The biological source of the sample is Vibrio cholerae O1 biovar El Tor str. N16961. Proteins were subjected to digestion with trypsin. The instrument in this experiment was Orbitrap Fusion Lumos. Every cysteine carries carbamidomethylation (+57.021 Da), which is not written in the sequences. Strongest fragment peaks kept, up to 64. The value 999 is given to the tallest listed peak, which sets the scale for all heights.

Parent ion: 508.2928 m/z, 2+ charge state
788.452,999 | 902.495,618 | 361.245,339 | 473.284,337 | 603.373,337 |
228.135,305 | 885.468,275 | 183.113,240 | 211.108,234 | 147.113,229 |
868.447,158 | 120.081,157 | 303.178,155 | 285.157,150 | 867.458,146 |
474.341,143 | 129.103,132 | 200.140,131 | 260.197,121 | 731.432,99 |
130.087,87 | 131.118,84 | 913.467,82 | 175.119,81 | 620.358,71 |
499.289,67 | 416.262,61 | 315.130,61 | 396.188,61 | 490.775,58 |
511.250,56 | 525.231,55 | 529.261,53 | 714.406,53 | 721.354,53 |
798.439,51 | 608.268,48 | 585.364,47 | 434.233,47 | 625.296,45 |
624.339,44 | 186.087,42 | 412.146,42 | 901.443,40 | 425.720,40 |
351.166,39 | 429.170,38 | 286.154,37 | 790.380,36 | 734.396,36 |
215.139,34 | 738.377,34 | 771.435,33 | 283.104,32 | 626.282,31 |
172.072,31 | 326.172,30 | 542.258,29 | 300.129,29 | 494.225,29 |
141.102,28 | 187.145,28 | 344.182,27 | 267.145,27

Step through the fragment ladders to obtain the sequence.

Taking the precursor at m/z 508.2928 with its charge of 2+, we get a neutral mass of 1014.571 Da.

y series, C-terminal end first, starting from the mass of water plus a proton (19.018):
y1 147.113: +128.095 = K
y2 260.197: +113.084 = L/I
y3 361.245: +101.048 = T
y5 603.373: +242.128 = tentatively E + L/I, or K + N, order unknown
y6 731.432: +128.059 = Q
y7 788.452: +57.020 = G
y8 902.495: +114.043 = N
Remaining mass between the last y ion and MH+: 113.08 = L/I

In the b series, reading runs from the N-terminus and begins at a proton (1.007):
b2 228.135: +227.128 = tentatively A + R, or L/I + N, or Q + V, order unknown
b3 285.157: +57.022 = G
b5 542.258: +257.101 = tentatively A + W, or C(+57.02) + P, or E + Q, order unknown

From b 542.258, y 603.373 and the neutral mass: 129.05 = E
From b 542.258, y 361.245 and the neutral mass: 113.08 = L/I

Record: peptide LNGQEITIK, matched; mass 1014.571 Da, calculated. Caveat: nothing in these steps tells L from I.

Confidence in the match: 0.99
Peak annotations:
mz,ion
129.103,y1-H2O
130.087,y1-NH3
147.113,y1
172.072,internal NG
186.087,internal GQ
187.145,internal IT-CO
200.140,a2
211.108,b2-NH3
215.139,internal IT
228.135,b2
260.197,y2
267.145,b3-H2O
285.157,b3
300.129,internal NGQ
315.130,internal GQE
326.172,internal EIT-H2O
344.182,internal EIT
361.245,y3
396.188,b4-NH3
429.170,internal NGQE
499.289,prec-H2O++
525.231,b5-NH3
542.258,b5
585.364,y5-H2O
603.373,y5
714.406,y6-NH3
731.432,y6
738.377,b7-H2O
788.452,y7
885.468,y8-NH3
902.495,y8
Apparently also in the isolation window: ATKVDSANNFGIGAR (3+), giving y1 175.119, y3 303.178, y4 416.262, y5 473.284, y7 734.396, b9 901.443